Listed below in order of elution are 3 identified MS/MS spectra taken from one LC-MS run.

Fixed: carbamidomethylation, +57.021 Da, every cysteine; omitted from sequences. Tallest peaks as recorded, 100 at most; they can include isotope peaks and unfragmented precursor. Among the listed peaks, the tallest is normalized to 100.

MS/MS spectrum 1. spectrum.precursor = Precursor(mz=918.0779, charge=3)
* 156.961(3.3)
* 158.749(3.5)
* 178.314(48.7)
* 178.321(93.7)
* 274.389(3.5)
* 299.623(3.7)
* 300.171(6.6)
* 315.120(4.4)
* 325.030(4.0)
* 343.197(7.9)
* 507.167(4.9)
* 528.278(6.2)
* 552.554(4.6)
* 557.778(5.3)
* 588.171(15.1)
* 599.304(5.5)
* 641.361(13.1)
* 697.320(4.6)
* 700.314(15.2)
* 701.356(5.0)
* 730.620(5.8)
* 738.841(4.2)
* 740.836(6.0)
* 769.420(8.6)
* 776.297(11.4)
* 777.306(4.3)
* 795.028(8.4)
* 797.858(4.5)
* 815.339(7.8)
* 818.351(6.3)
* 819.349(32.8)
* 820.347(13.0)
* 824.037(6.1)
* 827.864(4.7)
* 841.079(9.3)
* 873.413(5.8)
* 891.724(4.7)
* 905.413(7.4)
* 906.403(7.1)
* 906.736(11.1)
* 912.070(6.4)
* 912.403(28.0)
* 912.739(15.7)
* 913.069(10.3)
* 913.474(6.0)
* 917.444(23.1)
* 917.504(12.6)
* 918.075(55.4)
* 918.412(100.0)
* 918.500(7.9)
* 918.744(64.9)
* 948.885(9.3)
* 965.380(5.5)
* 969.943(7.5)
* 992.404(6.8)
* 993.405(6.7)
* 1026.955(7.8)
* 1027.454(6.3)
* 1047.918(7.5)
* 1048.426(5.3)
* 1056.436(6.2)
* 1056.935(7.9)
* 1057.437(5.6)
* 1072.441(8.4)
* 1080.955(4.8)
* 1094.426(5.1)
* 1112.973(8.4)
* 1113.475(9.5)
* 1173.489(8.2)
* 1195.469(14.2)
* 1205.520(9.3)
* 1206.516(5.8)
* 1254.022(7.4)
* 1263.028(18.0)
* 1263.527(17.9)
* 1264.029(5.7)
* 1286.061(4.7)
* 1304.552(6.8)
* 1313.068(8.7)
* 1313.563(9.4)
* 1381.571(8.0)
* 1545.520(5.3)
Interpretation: KVDNALQSGNSQESVTEQDSKDSTY with a sodium ion in place of a proton (+21.982 Da) (unlocalised)
Confidence in the match: strong
Also possible: none close
Peak assignments:
prec+++ isotope: 918.412
prec+++ 2nd isotope: 918.744
prec+++: 918.075
prec-NH3+++: 912.403
y23++: 1263.028
y23++ isotope: 1263.527
prec-NH3+++ isotope: 912.739
y6: 700.314
b6: 641.361
prec-NH3+++ 2nd isotope: 913.069
y20++ isotope: 1113.475
y17++: 948.885
y22++: 1205.520
b7: 769.420
y9: 1072.441
y20++: 1112.973
y10: 1173.489
y19++ isotope: 1056.935
b3: 343.197
b19++: 1026.955
y7: 815.339
y19-NH3++: 1047.918
b17++: 905.413
y23-H2O++: 1254.022
y18++: 992.404
prec-H2O+++: 912.070
b19++ isotope: 1027.454
b5: 528.278
y19++: 1056.436
b14++: 740.836
b9: 913.474
y23++ 2nd isotope: 1264.029
y19++ 2nd isotope: 1057.437
y19-NH3++ isotope: 1048.426
b11++: 557.778
b13++: 697.320

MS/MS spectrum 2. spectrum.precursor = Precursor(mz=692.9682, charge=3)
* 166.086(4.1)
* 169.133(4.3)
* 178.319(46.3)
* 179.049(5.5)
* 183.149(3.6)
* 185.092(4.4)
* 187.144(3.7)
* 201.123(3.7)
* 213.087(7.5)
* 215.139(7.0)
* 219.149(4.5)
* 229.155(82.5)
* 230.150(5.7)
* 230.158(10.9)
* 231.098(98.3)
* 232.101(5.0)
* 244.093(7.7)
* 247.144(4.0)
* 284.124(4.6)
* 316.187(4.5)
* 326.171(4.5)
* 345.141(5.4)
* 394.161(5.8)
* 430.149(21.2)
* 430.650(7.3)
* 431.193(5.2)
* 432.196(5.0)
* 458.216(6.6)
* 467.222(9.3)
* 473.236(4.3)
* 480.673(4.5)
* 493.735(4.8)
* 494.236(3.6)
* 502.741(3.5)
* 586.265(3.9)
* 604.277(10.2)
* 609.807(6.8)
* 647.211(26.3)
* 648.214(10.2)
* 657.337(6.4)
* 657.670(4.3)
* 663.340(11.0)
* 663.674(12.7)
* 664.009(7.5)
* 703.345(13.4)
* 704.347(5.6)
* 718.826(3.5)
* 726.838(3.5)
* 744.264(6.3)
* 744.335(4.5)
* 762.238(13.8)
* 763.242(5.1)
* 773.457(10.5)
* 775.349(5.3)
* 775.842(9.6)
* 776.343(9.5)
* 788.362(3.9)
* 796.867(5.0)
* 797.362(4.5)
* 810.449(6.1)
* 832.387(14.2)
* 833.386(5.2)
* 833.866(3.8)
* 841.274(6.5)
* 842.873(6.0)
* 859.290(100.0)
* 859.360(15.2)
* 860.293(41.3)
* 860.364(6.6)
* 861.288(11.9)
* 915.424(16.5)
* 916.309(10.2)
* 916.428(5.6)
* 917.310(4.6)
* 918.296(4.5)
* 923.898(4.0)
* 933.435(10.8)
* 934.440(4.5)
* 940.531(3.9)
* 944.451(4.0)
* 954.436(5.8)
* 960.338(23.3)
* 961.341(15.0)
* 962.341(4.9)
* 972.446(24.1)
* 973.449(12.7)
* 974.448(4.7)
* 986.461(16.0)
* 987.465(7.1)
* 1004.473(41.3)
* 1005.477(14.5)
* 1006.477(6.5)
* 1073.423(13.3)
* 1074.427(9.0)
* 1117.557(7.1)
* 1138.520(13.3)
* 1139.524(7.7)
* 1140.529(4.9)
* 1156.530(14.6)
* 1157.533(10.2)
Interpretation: GGETKMVETALTPDACYPD and a sodium ion in place of a proton (+21.982 Da), position not fixed by the fragments
Confidence in the match: strong
Also possible: none close
Peak assignments:
y7: 859.290
y2: 231.098
y7 isotope: 860.293
b10: 1004.473
y8: 960.338
b9-H2O: 915.424
b10-H2O: 986.461
y8 isotope: 961.341
b10 isotope: 1005.477
b8: 832.387
y6: 762.238
b7: 703.345
y9: 1073.423
b9: 933.435
b6: 604.277
b9++: 467.222
y9 isotope: 1074.427
b3: 244.093
y2-H2O: 213.087
b11: 1117.557
b10-H2O isotope: 987.465
LT internal: 215.139
b12++: 609.807
b9-H2O++: 458.216
b10 2nd isotope: 1006.477
y7-H2O: 841.274
y3: 394.161
TK internal: 230.150
b7 isotope: 704.347
b9-H2O isotope: 916.428
b4: 345.141
b8 isotope: 833.386
y6 isotope: 763.242
y2 isotope: 232.101
y8 2nd isotope: 962.341
b10-H2O++: 493.735
b9 isotope: 934.440
b5: 473.236
b17++: 923.898
b6-H2O: 586.265
LT-CO internal: 187.144
b10-H2O++ isotope: 494.236
b14++: 726.838
b10++: 502.741

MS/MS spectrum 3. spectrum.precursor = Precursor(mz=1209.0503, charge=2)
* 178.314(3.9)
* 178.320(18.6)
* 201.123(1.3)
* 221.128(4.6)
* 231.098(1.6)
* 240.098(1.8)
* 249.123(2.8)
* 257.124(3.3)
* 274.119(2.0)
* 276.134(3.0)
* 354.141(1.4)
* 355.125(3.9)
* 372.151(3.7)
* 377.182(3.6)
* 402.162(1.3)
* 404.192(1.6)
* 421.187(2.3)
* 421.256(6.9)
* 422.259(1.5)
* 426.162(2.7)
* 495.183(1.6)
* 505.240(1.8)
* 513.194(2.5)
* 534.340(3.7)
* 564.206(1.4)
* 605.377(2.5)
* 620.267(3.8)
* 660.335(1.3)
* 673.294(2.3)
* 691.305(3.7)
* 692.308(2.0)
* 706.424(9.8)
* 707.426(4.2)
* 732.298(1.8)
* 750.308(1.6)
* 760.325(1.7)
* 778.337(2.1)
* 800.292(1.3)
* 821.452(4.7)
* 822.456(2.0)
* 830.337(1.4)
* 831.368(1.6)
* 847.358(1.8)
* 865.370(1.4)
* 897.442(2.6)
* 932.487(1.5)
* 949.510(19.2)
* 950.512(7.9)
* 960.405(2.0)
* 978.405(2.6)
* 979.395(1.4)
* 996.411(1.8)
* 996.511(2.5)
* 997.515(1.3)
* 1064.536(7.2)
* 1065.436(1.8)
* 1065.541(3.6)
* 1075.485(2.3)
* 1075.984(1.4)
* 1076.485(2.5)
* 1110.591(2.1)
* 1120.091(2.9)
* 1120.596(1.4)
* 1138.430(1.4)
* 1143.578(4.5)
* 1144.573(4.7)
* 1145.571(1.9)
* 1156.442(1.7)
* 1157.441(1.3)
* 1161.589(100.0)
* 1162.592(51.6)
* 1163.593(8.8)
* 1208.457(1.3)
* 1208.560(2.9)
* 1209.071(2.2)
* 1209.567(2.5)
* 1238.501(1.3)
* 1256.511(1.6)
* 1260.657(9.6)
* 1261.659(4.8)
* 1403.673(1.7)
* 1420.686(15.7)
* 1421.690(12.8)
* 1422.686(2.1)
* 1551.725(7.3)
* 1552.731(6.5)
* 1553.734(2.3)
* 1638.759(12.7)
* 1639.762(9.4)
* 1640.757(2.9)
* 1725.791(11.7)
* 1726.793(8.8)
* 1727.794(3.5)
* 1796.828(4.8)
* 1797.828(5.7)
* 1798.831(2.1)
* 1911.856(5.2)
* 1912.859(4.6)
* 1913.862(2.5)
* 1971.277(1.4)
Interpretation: TFQQN(+0.98)ASSMCVPDQDTAIRVF selected as M+1
Confidence in the match: strong
Also possible: none close
Chemical formula: C102H158N28O36S2
Intensity explained: 84%
Peak assignments:
y10: 1161.589
y10 isotope: 1162.592
y8: 949.510
y12: 1420.686
y12 isotope: 1421.690
y14: 1638.759
y15: 1725.791
y6: 706.424
y11: 1260.657
y14 isotope: 1639.762
y10 2nd isotope: 1163.593
y15 isotope: 1726.793
y8 isotope: 950.512
y13: 1551.725
y9: 1064.536
y3: 421.256
y13 isotope: 1552.731
y16 isotope: 1797.828
y17: 1911.856
y16: 1796.828
y11 isotope: 1261.659
y7: 821.452
y10-NH3: 1144.573
a2: 221.128
y17 isotope: 1912.859
y10-H2O: 1143.578
y6 isotope: 707.426
b5: 620.267
b6: 691.305
y4: 534.340
QQN(+0.98) internal: 372.151
b3: 377.182
y9 isotope: 1065.541
y15 2nd isotope: 1727.794
QQ internal: 257.124
FQ internal: 276.134
y14 2nd isotope: 1640.757
b2: 249.123
b9-H2O: 978.405
y19-H2O++ 2nd isotope: 1076.485
y5: 605.377
y17 2nd isotope: 1913.862
b6-H2O: 673.294
y13 2nd isotope: 1553.734
y19-H2O++: 1075.485
y16 2nd isotope: 1798.831
b7: 778.337
y12 2nd isotope: 1422.686
y7 isotope: 822.456
b6 isotope: 692.308
y10-NH3 isotope: 1145.571
b4: 505.240
b8-H2O: 847.358
b9: 996.411
b10: 1156.442
b7-H2O: 760.325
y12-NH3: 1403.673
FQQ internal: 404.192
y8-NH3: 932.487
y3 isotope: 422.259
b10-H2O: 1138.430
y19-H2O++ isotope: 1075.984
b8: 865.370
QN(+0.98)AS internal: 402.162
b10 isotope: 1157.441

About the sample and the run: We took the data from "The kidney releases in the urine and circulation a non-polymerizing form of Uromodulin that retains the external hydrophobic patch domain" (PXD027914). The sample was taken from Homo sapiens. Protein digestion was performed with chymotrypsin. Fragment ions were generated by HCD.